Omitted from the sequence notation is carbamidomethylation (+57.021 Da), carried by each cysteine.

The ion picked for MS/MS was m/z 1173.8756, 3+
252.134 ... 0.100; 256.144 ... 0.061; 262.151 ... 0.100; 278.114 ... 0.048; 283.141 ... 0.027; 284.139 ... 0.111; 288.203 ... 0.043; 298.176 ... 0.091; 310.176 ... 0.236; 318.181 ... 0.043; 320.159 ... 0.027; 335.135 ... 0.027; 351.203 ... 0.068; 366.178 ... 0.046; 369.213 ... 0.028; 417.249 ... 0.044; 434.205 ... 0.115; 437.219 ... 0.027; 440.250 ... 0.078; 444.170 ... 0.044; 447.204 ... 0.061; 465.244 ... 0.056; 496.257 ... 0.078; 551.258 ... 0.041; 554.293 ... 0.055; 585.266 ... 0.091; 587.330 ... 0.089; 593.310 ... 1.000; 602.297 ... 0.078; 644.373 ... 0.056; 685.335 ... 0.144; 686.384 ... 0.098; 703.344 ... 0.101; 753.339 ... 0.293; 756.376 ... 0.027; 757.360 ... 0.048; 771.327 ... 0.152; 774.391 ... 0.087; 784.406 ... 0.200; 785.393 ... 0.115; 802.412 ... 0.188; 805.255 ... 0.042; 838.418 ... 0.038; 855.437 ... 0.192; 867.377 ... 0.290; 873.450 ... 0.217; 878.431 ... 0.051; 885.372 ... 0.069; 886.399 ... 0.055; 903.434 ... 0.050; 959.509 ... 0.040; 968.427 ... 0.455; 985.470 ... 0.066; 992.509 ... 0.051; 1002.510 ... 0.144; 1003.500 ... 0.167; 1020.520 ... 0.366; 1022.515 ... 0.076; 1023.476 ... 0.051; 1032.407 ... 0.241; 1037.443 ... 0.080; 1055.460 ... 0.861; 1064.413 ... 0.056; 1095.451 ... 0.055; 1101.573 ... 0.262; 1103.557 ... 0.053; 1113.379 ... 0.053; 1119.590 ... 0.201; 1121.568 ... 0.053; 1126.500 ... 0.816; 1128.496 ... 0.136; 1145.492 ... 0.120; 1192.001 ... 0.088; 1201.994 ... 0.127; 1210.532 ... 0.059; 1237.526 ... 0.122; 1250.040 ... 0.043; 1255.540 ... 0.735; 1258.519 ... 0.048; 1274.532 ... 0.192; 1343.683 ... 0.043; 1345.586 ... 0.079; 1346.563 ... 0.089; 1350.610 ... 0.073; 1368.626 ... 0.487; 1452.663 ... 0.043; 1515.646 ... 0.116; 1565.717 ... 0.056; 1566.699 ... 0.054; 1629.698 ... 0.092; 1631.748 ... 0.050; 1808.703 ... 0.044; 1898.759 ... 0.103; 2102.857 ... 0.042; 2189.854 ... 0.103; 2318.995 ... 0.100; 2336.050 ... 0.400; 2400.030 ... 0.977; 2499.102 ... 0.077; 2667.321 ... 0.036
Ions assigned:
310.176 y2 +YK
496.257 y3 +W
593.310 y4 +P
753.339 y5 +C
867.377 y6 +N
968.427 y7 +T
1055.460 y8 +S
1126.500 y9 +A
1255.540 y10 +E
1368.626 y11 +L
320.159 b3 +VGY
434.205 b4 +N
602.297 b6 +PA
703.344 b7 +T
802.412 b8 +V
873.450 b9 +A
1020.520 b10 +F
1119.590 b11 +V
1037.443 y8-H2O
1237.526 y10-H2O
1350.610 y11-H2O
585.266 b6-NH3
685.335 b7-H2O
784.406 b8-H2O
785.393 b8-NH3
855.437 b9-H2O
1002.510 b10-H2O
1003.500 b10-NH3
1101.573 b11-H2O
256.144 int. PW-CO
278.114 int. YN
283.141 int. NPA
284.139 int. PW
298.176 int. PIS
318.181 int. VAF
335.135 int. GYN
369.213 int. PATV
417.249 int. VAFV
440.250 int. PATVA
444.170 int. CPW
447.204 int. PWY
Peptide candidates:
- VGYNPATVAFVPISGFNGDNMLEASTNCPWYK | 90%
Calculated mass: 3518.6275 Da
Cleavages seen: 18 of 31
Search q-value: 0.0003
Protein match: Elongation factor 1-alpha (TEF, Q09069)
Order taken from the database: V1-Y3, P5-A6, P12-M21, Y31-K32

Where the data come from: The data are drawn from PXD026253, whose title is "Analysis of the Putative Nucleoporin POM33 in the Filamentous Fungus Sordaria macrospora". Organism of origin: Sordaria macrospora. Recorded for this sample: material: mycelium; medium: biomalt maize medium (BMM), liquid; time: 3 days growth; extract: anti-TagRFP-T pulldown, in-gel tryptic digest. Cleaved with trypsin. The instrument was Q Exactive HF. The software merged each recognised isotope cluster into one peak at charge 1.